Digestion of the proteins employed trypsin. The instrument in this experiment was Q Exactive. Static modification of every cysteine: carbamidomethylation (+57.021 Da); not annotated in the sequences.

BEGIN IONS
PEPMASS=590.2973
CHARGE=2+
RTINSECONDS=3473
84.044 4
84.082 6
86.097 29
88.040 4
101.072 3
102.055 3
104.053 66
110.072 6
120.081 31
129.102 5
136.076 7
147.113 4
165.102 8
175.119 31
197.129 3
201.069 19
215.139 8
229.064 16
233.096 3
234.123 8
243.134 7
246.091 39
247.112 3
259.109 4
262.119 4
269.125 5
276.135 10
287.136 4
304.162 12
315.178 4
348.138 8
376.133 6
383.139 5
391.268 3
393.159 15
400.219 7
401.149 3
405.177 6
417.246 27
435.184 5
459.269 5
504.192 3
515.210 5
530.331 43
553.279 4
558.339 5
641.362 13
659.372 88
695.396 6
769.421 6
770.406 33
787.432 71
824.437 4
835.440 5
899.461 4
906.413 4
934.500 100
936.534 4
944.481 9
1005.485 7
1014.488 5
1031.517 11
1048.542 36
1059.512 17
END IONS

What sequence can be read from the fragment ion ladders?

Precursor (2+) at m/z 590.2973: neutral mass 1178.580 Da.

y ions: C-terminus first, starting mass water plus a proton (19.018):
y1 175.119: +156.101 = R
y2 304.162: +129.043 = E
y3 417.246: +113.084 = L/I
y4 530.331: +113.085 = L/I
y5 659.372: +129.041 = E
y6 787.432: +128.060 = Q
y7 934.500: +147.068 = F
y8 1048.542: +114.042 = N
End of the y ladder to MH+: 131.05 = M

From a start of one proton (1.007), the b ions read from the N-terminal end:
b2 246.091: +245.084 = perhaps M + N (order unknown)
b3 393.159: +147.068 = F

The matched peptide is MNFQEILER, calculated mass 1178.575 Da. The steps do not tell L from I, so the letters chosen there are not shown by the ladders.

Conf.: 99%
Peak annotations: {"84.044": "imm. E-H2O", "86.097": "imm. L/I", "101.072": "imm. Q", "102.055": "imm. E", "104.053": "imm. M", "120.081": "imm. F", "175.119": "y1", "215.139": "int. EI-CO", "229.064": "b2-NH3", "234.123": "int. NF-CO", "243.134": "int. EI", "246.091": "b2", "262.119": "int. NF", "276.135": "int. FQ", "287.136": "y2-NH3", "304.162": "y2", "376.133": "b3-NH3", "393.159": "b3", "400.219": "y3-NH3", "405.177": "int. FQE", "417.246": "y3", "504.192": "b4-NH3", "530.331": "y4", "641.362": "y5-H2O", "659.372": "y5", "769.421": "y6-H2O", "770.406": "y6-NH3", "787.432": "y6", "934.500": "y7", "1031.517": "y8-NH3", "1048.542": "y8"}